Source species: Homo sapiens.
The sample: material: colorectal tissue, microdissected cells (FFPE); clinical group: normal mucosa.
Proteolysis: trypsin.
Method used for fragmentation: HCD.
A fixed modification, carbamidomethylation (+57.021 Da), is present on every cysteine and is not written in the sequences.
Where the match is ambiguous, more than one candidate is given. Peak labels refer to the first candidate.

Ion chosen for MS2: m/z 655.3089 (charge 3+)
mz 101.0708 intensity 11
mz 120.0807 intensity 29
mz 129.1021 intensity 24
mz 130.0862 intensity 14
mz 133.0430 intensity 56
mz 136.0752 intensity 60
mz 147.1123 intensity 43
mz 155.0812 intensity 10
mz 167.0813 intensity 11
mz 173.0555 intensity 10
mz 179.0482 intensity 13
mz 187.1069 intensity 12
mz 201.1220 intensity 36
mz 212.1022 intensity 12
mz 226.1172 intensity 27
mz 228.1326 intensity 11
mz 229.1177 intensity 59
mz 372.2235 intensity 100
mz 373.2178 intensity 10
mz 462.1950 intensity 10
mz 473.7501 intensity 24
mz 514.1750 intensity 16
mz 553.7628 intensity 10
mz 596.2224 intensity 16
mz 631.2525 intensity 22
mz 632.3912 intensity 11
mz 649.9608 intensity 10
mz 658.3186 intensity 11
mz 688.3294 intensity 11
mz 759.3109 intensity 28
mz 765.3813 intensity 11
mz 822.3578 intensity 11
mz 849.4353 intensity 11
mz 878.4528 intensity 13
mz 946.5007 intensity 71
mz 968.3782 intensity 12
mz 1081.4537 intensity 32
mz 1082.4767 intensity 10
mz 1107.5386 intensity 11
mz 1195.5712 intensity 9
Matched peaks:
  147.1123 y1 +K
  372.2235 y3 +PQ
  849.4353 y7
  946.5007 y8 +P
  473.7501 y8²⁺
  553.7628 y9²⁺ +C
  631.2525 b6
  759.3109 b7 +Q
  129.1021 y1-H2O
  130.0862 y1-NH3
  658.3186 y11-H2O²⁺
  765.3813 y13-H2O²⁺
  514.1750 b5-H2O
  201.1220 internal SI
  212.1022 internal PN
  226.1172 internal PQ
  228.1326 internal VQ
  462.1950 internal PNYS
  101.0708 immonium Q
  133.0430 immonium C(cam)
  136.0752 immonium Y
Interpretation: EADTDVQVCPNYSIPQK (0.90)
Modifications: only the fixed ones
Calculated monoisotopic mass: 1962.8993 Da
Mass error: +2.8 ppm
Backbone bonds with an ion: 7 of 16
Observed mass: 1962.905 Da